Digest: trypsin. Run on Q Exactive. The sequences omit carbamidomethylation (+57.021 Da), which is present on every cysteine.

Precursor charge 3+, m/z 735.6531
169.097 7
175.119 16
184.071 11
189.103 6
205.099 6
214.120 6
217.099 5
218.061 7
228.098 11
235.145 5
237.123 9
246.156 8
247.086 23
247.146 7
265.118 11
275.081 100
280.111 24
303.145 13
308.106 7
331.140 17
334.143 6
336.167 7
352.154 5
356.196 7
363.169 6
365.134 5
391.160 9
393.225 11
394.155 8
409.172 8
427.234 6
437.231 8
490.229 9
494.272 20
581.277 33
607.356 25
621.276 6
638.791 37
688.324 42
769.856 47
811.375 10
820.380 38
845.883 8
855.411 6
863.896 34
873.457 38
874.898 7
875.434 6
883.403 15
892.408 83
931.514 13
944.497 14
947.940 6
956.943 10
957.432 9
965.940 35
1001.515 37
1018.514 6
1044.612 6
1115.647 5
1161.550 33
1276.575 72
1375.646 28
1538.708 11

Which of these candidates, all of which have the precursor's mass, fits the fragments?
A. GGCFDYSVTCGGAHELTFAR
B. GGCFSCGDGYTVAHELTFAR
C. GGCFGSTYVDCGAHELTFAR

C

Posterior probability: 0.99
Marked peaks: 175.119 = y1, 246.156 = y2, 393.225 = y3, 494.272 = y4, 607.356 = y5, 873.457 = y7, 437.231 = y7++, 944.497 = y8, 1001.515 = y9, 1161.550 = y10, 581.277 = y10++, 1276.575 = y11, 638.791 = y11++, 1375.646 = y12, 688.324 = y12++, 1538.708 = y13, 769.856 = y13++, 820.380 = y14++, 863.896 = y15++, 892.408 = y16++, 965.940 = y17++, 275.081 = b3, 811.375 = y14-H2O++, 883.403 = y16-H2O++, 956.943 = y17-H2O++, 957.432 = y17-NH3++, 247.086 = a3, 205.099 = int FG, 218.061 = int GC, 237.123 = int TY-CO, 265.118 = int TY, 280.111 = int CF-CO, 308.106 = int CF, 409.172 = int GSTY